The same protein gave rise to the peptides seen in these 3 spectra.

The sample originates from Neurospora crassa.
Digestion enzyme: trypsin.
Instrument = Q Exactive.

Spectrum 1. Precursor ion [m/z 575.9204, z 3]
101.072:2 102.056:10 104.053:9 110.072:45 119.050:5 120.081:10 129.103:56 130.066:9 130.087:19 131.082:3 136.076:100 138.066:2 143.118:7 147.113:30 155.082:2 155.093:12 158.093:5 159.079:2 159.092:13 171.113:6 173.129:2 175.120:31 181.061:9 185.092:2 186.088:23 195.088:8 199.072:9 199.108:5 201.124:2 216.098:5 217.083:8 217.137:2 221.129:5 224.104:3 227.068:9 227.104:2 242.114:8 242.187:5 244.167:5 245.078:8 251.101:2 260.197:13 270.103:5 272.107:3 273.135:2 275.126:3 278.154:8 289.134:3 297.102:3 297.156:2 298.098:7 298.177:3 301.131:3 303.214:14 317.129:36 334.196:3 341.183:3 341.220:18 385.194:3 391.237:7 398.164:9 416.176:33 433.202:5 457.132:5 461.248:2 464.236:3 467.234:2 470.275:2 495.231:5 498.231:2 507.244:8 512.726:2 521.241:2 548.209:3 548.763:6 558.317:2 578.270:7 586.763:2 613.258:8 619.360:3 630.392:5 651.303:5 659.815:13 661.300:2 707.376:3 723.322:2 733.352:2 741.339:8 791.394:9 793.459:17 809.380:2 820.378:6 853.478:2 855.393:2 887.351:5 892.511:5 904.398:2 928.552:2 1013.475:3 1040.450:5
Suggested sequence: EDYPERDDKNWMK (confidence 0.99)
Fragment matches:
136.076 → imm(Y)
129.103 → y1-H2O
147.113 → y1
130.087 → y1-NH3
659.815 → y10^2+
159.092 → imm(W)
102.056 → a1
227.068 → b2-H2O
104.053 → imm(M)
741.339 → y11^2+
278.154 → y2
613.258 → internal PERDD
245.078 → b2
217.083 → a2
578.270 → y4
887.351 → b7-H2O
651.303 → y10-NH3^2+
224.104 → y3-NH3^2+
464.236 → y3
498.231 → internal PERD

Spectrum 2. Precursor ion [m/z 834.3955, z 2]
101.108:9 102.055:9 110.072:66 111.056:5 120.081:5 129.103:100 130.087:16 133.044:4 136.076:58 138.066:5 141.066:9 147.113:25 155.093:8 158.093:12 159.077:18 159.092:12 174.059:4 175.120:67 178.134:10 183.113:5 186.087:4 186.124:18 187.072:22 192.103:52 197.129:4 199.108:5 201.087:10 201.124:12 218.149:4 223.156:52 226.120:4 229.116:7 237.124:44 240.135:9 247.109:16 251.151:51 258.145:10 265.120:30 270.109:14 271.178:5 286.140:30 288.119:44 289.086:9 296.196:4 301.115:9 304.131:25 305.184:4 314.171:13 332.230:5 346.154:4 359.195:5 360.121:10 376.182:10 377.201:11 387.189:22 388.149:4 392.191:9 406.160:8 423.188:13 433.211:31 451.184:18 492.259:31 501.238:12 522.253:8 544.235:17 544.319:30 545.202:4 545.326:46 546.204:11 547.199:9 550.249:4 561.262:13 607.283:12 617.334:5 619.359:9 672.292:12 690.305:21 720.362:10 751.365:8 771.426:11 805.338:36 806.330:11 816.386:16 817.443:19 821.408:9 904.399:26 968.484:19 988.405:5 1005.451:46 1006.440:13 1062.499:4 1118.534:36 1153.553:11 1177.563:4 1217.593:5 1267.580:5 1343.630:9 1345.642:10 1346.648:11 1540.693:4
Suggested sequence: YTGEVLTVDEQGNDK (confidence 0.99)
Fragment matches:
129.103 → y1-H2O
136.076 → imm(Y)
1005.451 → y9
288.119 → internal TGE
237.124 → a2
805.338 → y7
1118.534 → y10
433.211 → y4
286.140 → internal GEV
265.120 → b2
904.399 → y8
304.131 → b3-H2O
147.113 → y1
387.189 → internal TGEV
690.305 → y6
451.184 → b4
544.235 → y5-NH3
130.087 → y1-NH3
247.109 → b2-H2O
270.109 → internal TGE-H2O
561.262 → y5
423.188 → a4
672.292 → y6-H2O
1346.648 → y12
376.182 → y3
102.055 → imm(E)
101.108 → imm(K)
522.253 → a5
1217.593 → y11
988.405 → y9-NH3
550.249 → b5

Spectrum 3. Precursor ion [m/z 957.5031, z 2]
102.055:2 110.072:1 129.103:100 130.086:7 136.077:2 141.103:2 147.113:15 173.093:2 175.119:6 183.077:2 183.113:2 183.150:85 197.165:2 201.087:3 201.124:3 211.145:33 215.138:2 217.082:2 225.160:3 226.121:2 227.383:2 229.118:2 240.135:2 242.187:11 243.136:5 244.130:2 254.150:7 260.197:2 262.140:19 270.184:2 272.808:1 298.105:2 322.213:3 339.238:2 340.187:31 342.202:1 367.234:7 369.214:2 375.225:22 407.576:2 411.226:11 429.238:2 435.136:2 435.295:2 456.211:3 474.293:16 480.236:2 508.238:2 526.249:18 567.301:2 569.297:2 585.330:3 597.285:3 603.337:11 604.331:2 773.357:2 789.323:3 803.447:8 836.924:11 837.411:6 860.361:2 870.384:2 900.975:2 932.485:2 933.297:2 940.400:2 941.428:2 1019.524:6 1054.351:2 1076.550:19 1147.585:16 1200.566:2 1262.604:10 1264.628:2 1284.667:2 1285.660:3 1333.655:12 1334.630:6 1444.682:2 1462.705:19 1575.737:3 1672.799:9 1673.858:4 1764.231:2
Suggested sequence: LKPIEADAGSESIEVLDK (confidence 0.99)
Fragment matches:
129.103 → y1-H2O
340.187 → internal PIE
375.225 → y3
1462.705 → y14
262.140 → y2
1076.550 → y10
526.249 → internal PIEAD
1147.585 → y11
474.293 → y4
147.113 → y1
1333.655 → y13
411.226 → internal PIEA
603.337 → y5
836.924 → y16^2+
242.187 → b2
1262.604 → y12
1672.799 → y16
803.447 → y7
130.086 → y1-NH3
1019.524 → y9
225.160 → b2-NH3
597.285 → internal PIEADA
585.330 → y5-H2O
322.213 → b3-NH3
1444.682 → y14-H2O
244.130 → y2-H2O
339.238 → b3
900.975 → y17^2+
932.485 → y8
429.238 → internal SIEV
102.055 → imm(E)
435.295 → b4-NH3
342.202 → internal IEV

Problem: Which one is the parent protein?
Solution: Succinate dehydrogenase [ubiquinone] flavoprotein subunit, mitochondrial (tca-12, A7UWT5).

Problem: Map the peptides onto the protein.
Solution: YTGEVLTVDEQGNDK (417-431), LKPIEADAGSESIEVLDK (482-499), EDYPERDDKNWMK (596-608).

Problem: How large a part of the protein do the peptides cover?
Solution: 46 of 648 residues (7%).